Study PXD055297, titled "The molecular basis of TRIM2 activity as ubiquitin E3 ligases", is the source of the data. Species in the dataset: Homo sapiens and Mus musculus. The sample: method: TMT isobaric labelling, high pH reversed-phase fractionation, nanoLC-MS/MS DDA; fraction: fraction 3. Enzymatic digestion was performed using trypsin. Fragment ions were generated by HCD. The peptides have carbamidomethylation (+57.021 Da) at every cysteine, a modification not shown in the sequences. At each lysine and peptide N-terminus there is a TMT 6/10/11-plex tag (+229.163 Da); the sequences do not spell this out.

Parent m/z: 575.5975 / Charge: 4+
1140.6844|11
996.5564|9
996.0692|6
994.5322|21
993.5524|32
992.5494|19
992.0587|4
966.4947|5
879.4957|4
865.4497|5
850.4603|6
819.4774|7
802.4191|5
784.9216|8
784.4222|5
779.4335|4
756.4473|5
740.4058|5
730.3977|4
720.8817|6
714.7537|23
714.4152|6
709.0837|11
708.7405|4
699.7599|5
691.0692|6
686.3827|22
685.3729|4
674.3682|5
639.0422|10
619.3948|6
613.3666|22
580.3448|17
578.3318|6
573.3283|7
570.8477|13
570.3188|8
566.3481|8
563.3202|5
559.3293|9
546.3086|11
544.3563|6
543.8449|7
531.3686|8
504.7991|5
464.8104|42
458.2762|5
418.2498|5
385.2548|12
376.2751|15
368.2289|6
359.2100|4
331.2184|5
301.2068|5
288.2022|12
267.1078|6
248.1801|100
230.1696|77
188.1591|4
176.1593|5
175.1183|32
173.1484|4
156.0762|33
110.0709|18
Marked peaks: 175.1183 is y(1) +R, 288.2022 is y(2) +L, 385.2548 is y(3) +P, 248.1801 is y(4)(3+) +K, 464.8104 is y(6)(2+) +SV, 1140.6844 is y(8) +PD, 570.8477 is y(8)(2+), 418.2498 is b(2) +ST, 546.3086 is b(3) +Q, 674.3682 is b(4) +Q, 802.4191 is b(5) +Q, 580.3448 is b(6)(2+) +K, 686.3827 is b(8)(2+) +PD, 779.4335 is b(10)(2+) +SV, 639.0422 is b(11)(3+) +K, 709.0837 is b(13)(3+) +PL, 368.2289 is y(3)-NH3, 784.4222 is b(5)-H2O, 756.4473 is PDSVK internal, 230.1696 is intact tag
Shortlist:
1. STQQQKPDSVKPLR: very strong
Molecular formula: C92[13C]12H178N25[15N]3O29 | Monoisotopic mass: 2298.3628 Da | Explained intensity: 51% | Bond coverage: 10 of 13 | Measured neutral mass: 2298.361 Da | Order not fixed by the main ion series: S1-T2, P7-D8, S9-V10